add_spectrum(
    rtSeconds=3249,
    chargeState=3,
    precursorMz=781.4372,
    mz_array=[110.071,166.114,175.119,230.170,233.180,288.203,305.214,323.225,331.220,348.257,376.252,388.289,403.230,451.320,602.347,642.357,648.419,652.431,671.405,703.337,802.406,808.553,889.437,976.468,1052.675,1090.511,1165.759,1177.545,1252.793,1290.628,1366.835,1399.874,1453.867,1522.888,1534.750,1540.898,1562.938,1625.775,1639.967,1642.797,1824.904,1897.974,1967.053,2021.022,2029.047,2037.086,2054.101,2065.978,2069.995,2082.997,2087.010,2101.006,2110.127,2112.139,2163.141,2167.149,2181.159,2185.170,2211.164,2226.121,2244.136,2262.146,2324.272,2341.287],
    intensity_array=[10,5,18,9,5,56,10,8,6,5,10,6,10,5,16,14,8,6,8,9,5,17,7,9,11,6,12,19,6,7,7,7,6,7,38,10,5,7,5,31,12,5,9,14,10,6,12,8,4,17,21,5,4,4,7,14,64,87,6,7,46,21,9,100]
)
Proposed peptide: [TMTpro]-AK[TMTpro]PFLSNSSVGQDDIR (confidence 0.99)
Mods: a TMTpro tag on the N-terminus and a TMTpro tag on K2
Calculated monoisotopic mass: 2341.2887 Da
Share of listed intensity explained: 32%
Cleavages seen: 12 of 15
Fragment matches: y1 at 175.119, y2 at 288.203, cleaved tag at 305.214, a1 at 348.257, b1 at 376.252, y3 at 403.230, y6 at 703.337, y7 at 802.406, b2 at 808.553, y8 at 889.437, y9 at 976.468, b4 at 1052.675, y10 at 1090.511, b5 at 1165.759, y11 at 1177.545, b6 at 1252.793, y12 at 1290.628, b7 at 1366.835, b8 at 1453.867, b9-18 at 1522.888, y14 at 1534.750, b9 at 1540.898, b10 at 1639.967, y15 at 1967.053, b14-18 at 2037.086

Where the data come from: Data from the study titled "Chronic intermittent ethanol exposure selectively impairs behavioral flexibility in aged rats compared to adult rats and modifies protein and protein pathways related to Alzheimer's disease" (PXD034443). Material from Rattus norvegicus was analysed. Peptides were produced with trypsin as the protease. Note that the instrument was Q Exactive HF.